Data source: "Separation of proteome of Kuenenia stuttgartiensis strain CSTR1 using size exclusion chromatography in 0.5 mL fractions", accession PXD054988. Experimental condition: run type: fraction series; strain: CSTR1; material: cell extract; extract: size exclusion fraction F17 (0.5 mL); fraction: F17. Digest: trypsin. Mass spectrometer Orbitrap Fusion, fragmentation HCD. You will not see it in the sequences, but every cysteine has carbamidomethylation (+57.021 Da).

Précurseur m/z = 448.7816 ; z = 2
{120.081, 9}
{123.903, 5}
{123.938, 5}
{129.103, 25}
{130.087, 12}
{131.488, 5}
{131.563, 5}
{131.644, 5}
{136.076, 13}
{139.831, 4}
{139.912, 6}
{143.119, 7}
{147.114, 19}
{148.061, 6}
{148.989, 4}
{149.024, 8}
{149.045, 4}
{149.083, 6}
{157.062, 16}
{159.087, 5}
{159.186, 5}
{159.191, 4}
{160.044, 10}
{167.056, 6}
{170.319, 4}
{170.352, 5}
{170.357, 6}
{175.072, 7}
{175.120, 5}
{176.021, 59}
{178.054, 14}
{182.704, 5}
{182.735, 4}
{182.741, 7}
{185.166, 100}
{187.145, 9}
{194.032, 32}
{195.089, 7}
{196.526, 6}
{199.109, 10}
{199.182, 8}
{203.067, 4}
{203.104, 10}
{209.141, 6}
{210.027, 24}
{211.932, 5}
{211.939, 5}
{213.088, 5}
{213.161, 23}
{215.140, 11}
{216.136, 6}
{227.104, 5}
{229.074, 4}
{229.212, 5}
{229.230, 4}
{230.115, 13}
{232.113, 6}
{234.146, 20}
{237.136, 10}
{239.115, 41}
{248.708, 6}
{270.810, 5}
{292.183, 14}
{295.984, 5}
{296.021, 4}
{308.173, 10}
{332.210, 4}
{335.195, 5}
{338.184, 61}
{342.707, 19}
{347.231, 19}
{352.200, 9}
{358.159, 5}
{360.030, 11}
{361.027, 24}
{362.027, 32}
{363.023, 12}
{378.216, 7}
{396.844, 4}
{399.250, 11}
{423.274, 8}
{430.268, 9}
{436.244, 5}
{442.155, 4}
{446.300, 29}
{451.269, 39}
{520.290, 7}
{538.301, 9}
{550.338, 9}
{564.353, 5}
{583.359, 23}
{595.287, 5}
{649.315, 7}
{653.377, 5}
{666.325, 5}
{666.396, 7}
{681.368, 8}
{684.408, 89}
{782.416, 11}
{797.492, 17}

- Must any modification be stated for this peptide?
  No reportable modification.

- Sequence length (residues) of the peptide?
  Number of residues: 8.

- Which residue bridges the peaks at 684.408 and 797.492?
  The distance between the peaks is 113.084, which fits the residue mass of leucine or isoleucine (L/I), 113.084.

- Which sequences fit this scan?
  VITHVLSK
Confidence in the match: high, 99%

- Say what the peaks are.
  - y1 +K, 147.114
- y2 +S, 234.146
- y3 +L, 347.231
- y4 +V, 446.300
- y5 +H, 583.359
- y5²⁺, 292.183
- y6 +T, 684.408
- y6²⁺, 342.707
- y7 +I, 797.492
- y7²⁺, 399.250
- b2 +VI, 213.161
- b4 +TH, 451.269
- b5 +V, 550.338
- y1-H2O, 129.103
- y1-NH3, 130.087
- y2-H2O, 216.136
- y4-NH3²⁺, 215.140
- y6-H2O, 666.396
- a2, 185.166
- a4, 423.274
- int. THV, 338.184
- int. ITH, 352.200

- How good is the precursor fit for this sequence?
  The calculated m/z comes out at 448.7818, for an error of -0.5 ppm.

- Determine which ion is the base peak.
  At m/z 185.166 the ion is a2, which denotes the first 2 residues (VI), charge 1+, minus CO.

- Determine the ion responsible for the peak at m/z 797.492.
  m/z 797.492, ion y7, the last 7 residues (ITHVLSK), charge 1+.